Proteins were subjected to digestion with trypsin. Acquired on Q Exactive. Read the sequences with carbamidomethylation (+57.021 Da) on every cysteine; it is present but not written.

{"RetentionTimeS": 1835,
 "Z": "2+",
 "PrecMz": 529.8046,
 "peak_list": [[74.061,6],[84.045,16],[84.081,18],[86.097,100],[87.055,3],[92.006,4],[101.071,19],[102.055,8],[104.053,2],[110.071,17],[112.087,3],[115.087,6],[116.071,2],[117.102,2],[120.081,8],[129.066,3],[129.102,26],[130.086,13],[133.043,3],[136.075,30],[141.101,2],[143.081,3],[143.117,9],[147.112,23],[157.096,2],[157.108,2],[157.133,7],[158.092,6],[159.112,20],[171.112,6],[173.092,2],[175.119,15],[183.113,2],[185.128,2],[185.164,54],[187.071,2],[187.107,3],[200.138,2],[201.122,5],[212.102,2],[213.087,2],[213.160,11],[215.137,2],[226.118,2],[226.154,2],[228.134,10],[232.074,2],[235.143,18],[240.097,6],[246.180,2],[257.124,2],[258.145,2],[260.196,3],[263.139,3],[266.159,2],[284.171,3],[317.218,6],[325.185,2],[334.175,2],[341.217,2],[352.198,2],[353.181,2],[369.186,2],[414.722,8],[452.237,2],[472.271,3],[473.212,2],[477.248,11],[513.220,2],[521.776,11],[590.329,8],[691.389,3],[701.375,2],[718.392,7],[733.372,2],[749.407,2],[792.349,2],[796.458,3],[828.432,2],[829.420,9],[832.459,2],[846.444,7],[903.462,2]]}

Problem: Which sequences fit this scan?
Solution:
* LVQQICAVK: 99%

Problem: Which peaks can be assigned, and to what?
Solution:
147.112  y1
246.180  y2
317.218  y3
477.248  y4
590.329  y5
718.392  y6
846.444  y7
213.160  b2
341.217  b3
129.102  y1-H2O
130.086  y1-NH3
829.420  y7-NH3
185.164  a2
143.117  internal-AV-CO
171.112  internal-AV
200.138  internal-VQ-CO
228.134  internal-VQ
232.074  internal-CA
257.124  internal-QQ
84.045  immonium Q-NH3
84.081  immonium K-NH3
86.097  immonium L/I
101.071  immonium Q
133.043  immonium C(cam)

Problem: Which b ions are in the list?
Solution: b2 and b3.